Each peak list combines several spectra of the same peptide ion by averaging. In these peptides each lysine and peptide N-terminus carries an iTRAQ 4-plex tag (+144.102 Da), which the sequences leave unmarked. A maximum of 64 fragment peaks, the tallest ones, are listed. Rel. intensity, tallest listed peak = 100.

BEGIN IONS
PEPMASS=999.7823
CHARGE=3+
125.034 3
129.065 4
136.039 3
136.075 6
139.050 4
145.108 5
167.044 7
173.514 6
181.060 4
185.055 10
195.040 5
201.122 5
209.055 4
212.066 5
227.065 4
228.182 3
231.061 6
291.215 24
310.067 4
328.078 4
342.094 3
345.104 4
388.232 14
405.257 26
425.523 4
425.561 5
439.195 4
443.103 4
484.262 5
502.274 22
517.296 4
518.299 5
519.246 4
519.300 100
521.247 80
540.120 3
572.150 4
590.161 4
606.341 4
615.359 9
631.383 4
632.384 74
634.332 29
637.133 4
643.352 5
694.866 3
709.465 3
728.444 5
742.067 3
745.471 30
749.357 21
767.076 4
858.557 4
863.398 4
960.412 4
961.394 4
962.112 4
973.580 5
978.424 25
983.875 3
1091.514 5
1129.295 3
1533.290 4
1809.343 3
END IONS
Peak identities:
291.215 → y1
405.257 → y2
519.300 → y3
632.384 → y4
745.471 → y5
858.557 → y6
973.580 → y7
521.247 → b3
634.332 → b4
749.357 → b5
863.398 → b6
978.424 → b7
1091.514 → b8
388.232 → y2-NH3
502.274 → y3-NH3
615.359 → y4-NH3
728.444 → y5-NH3
960.412 → b7-H2O
961.394 → b7-NH3
606.341 → a4
231.061 → int. DD
345.104 → int. DND
145.108 → whole tag
Call: NFDIDNDIDNDDDDEDDLLINNK
Confidence in the match: very strong, 99%
Residues whose order the peaks leave open: N1-D3, D9-D16

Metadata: Sample source (organism): Plasmodium falciparum. Frag. method: HCD.